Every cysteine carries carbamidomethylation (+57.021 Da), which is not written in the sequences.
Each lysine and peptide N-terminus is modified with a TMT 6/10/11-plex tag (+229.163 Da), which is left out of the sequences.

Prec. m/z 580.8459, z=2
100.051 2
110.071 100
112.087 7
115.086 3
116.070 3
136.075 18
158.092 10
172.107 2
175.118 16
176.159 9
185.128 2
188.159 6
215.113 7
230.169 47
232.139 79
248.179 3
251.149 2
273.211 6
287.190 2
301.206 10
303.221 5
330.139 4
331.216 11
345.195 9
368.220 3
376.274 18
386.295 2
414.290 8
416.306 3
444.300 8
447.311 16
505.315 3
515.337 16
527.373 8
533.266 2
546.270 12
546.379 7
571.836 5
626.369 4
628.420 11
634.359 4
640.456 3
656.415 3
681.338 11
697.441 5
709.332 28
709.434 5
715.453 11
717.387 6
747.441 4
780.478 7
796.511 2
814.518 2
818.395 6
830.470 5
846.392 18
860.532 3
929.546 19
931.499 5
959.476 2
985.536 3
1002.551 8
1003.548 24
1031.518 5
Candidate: TIALSVDGR
Est. probability: 0.99
Other contenders: none
Mass error: +0.7 ppm | Explained intensity: 41% | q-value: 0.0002 | Protein's organism: Nematostella vectensis | Order not fixed by the main ion series: none
Identified fragments:
100.051 2 ?
110.071 100 ?
112.087 7 immonium R-NH3
115.086 3 ?
116.070 3 ?
136.075 18 ?
158.092 10 y1-NH3
172.107 2 ?
175.118 16 y1
176.159 9 ?
185.128 2 ?
188.159 6 ?
215.113 7 y2-NH3
230.169 47 cleaved tag
232.139 79 y2
248.179 3 ?
251.149 2 ?
273.211 6 ?
287.190 2 ?
301.206 10 ?
303.221 5 a1
330.139 4 y3-NH3
331.216 11 b1
345.195 9 ?
368.220 3 ?
376.274 18 ?
386.295 2 ?
414.290 8 ?
416.306 3 a2
444.300 8 b2
447.311 16 ?
505.315 3 ?
515.337 16 b3
527.373 8 ?
533.266 2 y5
546.270 12 ?
546.379 7 ?
571.836 5 p-H2O++
626.369 4 ?
628.420 11 b4
634.359 4 ?
640.456 3 ?
656.415 3 ?
681.338 11 ?
697.441 5 b5-H2O
709.332 28 ?
709.434 5 ?
715.453 11 b5
717.387 6 y7
747.441 4 ?
780.478 7 ?
796.511 2 b6-H2O
814.518 2 b6
818.395 6 ?
830.470 5 y8
846.392 18 ?
860.532 3 ?
929.546 19 b7
931.499 5 ?
959.476 2 ?
985.536 3 ?
1002.551 8 ?
1003.548 24 ?
1031.518 5 ?

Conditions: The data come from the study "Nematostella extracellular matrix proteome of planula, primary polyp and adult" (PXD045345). This sample is of Nematostella vectensis origin. Conditions of this sample: material: decellularized mesoglea (extracellular matrix). The proteins underwent trypsin digestion. The spectra were recorded on Q Exactive.